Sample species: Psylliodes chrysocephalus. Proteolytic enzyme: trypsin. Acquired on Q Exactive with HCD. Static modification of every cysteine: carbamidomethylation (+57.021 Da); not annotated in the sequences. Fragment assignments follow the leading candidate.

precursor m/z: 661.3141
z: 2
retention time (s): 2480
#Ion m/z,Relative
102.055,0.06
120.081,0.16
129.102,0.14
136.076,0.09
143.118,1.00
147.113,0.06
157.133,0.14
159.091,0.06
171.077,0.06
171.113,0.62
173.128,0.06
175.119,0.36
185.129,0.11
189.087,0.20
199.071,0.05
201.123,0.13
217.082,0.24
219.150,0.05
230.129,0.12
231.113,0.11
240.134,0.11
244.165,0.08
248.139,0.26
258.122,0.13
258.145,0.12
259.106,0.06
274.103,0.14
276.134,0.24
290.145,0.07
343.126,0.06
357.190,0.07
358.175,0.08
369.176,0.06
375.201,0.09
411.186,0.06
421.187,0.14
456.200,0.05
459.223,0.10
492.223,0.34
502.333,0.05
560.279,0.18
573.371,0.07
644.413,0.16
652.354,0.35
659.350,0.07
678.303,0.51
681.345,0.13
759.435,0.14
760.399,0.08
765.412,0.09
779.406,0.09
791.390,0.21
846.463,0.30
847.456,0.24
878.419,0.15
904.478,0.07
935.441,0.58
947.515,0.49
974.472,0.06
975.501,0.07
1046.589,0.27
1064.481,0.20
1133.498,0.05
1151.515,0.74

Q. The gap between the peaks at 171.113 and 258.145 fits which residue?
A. A difference of 87.032 is observed; it matches serine (S), residue mass 87.032.

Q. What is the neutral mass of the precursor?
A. Taking the proton mass 1.00728 off the m/z and then multiplying by 2 gives 1320.614 Da.

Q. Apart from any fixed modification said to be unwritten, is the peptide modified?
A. Nope.

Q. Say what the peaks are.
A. y1 = 175.119 | y2 = 290.145 | y3 = 421.187 | y4 = 492.223 | y5 = 678.303 | y6 = 791.390 | y7 = 878.419 | y8 = 935.441 | y9 = 1064.481 | y10 = 1151.515 | b2 = 171.113 | b3 = 258.145 | y8-18^2 = 459.223 | y10-18 = 1133.498 | b3-18 = 240.134 | b4-18 = 369.176 | a2 = 143.118 | int. SL-28 = 173.128 | int. SE-28 = 189.087 | int. SE-18 = 199.071 | int. SL = 201.123 | int. SE = 217.082 | int. WA-28 = 230.129 | int. WA = 258.122 | int. SEG = 274.103 | imm E = 102.055 | imm W = 159.091

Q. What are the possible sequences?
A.
1) AVSEGSLWAMDR: secure, 99%
Looks chimeric with: QFVTSDAATIIR, charge 2, m/z 661.36; its peaks: b2 = 276.134 | b3 = 375.201 | y4 = 502.333 | y5 = 573.371 | y6 = 644.413 | y7 = 759.435 | y8 = 846.463 | y9 = 947.515 | y10 = 1046.589